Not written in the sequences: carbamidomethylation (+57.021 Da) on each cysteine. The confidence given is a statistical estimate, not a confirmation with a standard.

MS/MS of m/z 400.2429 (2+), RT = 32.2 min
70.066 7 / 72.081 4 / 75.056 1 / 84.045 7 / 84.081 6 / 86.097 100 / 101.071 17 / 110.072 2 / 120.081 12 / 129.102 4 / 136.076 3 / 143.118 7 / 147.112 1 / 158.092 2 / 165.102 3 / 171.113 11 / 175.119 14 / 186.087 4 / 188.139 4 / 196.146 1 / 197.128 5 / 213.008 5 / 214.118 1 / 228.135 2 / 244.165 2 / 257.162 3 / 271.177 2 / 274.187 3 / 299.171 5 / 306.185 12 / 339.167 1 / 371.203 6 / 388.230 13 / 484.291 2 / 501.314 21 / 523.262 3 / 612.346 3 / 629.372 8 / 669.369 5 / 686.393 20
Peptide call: LGQLNVR
P(correct): 99%
Alternative assignments: none close
Modifications: none | Elemental formula: C34H62N12O10 | Calculated monoisotopic mass: 798.4712 Da | Matched intensity: 78% | Bonds covered: 6 of 6 | Order taken from the database: none
Ions assigned:
m/z 86.10: immonium L/I
m/z 501.31: y(4)
m/z 686.39: y(6)
m/z 101.07: immonium Q
m/z 175.12: y(1)
m/z 388.23: y(3)
m/z 171.11: b(2)
m/z 629.37: y(5)
m/z 84.05: immonium Q-NH3
m/z 143.12: a(2)
m/z 371.20: y(3)-NH3
m/z 299.17: b(3)
m/z 669.37: y(6)-NH3
m/z 186.09: internal GQ
m/z 72.08: immonium V
m/z 274.19: y(2)
m/z 612.35: y(5)-NH3
m/z 257.16: y(2)-NH3
m/z 158.09: y(1)-NH3
m/z 271.18: a(3)
m/z 228.14: internal LN
m/z 484.29: y(4)-NH3
m/z 214.12: internal NV

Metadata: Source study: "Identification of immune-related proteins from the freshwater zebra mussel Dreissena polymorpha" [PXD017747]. The sample analysed here came from Dreissena polymorpha. Proteins were cut into peptides with trypsin. Spectrometer: Q Exactive HF.